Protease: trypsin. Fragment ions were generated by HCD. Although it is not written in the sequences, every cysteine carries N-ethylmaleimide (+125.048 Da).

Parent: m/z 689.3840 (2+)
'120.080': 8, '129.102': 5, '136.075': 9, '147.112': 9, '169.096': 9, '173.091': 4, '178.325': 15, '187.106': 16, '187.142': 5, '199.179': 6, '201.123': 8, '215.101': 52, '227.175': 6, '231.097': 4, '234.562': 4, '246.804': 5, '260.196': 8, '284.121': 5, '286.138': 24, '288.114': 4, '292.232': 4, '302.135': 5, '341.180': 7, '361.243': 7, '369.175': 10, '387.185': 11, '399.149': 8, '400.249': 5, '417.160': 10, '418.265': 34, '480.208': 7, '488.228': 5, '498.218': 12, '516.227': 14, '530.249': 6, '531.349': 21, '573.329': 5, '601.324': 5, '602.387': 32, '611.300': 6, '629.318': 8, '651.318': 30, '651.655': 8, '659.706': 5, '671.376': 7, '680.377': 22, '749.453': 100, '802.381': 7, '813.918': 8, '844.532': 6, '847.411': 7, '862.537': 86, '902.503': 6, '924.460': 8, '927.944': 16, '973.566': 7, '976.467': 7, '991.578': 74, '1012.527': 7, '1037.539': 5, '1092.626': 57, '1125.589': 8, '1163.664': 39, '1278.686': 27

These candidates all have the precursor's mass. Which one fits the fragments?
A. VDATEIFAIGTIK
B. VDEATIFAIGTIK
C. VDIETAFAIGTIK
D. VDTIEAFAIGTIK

A, VDATEIFAIGTIK.

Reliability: near certain
Labelled peaks:
147.112: y1+
260.196: y2+
361.243: y3+
418.265: y4+
531.349: y5+
602.387: y6+
749.453: y7+
862.537: y8+
991.578: y9+
1092.626: y10+
1163.664: y11+
1278.686: y12+
215.101: b2+
286.138: b3+
387.185: b4+
516.227: b5+
629.318: b6+
847.411: b8+
129.102: y1-H2O+
844.532: y8-H2O+
973.566: y9-H2O+
573.329: y11-H2O++
369.175: b4-H2O+
498.218: b5-H2O+
611.300: b6-H2O+
187.106: a2+
680.377: parent-H2O++
173.091: int(AT)
231.097: int(TE)
284.121: int(ATE-H2O)
302.135: int(ATE)
417.160: int(DATE)
120.080: Imm-F